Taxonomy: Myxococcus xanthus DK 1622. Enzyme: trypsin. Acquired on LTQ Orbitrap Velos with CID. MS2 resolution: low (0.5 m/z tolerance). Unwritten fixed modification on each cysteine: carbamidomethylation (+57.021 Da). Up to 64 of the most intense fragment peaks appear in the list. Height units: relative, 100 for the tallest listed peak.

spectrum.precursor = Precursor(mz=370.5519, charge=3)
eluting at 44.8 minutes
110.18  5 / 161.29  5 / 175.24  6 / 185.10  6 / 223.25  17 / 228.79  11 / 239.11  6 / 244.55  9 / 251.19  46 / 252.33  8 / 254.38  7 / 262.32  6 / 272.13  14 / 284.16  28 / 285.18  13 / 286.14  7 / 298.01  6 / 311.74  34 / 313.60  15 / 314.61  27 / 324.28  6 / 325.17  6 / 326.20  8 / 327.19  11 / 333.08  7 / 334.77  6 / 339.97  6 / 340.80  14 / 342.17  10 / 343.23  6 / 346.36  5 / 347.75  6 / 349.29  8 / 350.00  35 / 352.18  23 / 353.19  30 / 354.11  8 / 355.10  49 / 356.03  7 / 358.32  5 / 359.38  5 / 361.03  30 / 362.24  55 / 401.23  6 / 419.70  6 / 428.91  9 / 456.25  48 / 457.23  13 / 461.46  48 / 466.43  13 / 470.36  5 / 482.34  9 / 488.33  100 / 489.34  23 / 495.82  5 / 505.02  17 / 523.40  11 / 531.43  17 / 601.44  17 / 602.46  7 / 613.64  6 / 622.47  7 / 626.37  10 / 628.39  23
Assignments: 175.24 -> y1 +R | 272.13 -> y2 +P | 401.23 -> y3 +E | 488.33 -> y4 +S | 428.91 -> y8 2+ | 466.43 -> b4 | 523.40 -> b5 +G | 262.32 -> b5 2+ | 622.47 -> b6 +V | 311.74 -> b6 2+ | 355.10 -> b7 2+ +S | 470.36 -> y4-H2O | 349.29 -> b3-H2O | 489.34 -> y4 M+1
Call: RPLVGVSEPR
Probability correct: 99%
PTMs: none
Molecular formula: C48H84N16O14
Precursor mass error: -1.3 ppm
Bonds covered: 7 of 9
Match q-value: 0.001
From protein: Lipoprotein (MXAN_7039, Q1CWS1)
Location: 943-952
Measured neutral mass: 1108.634 Da
Peptide ends: one end was not made by the enzyme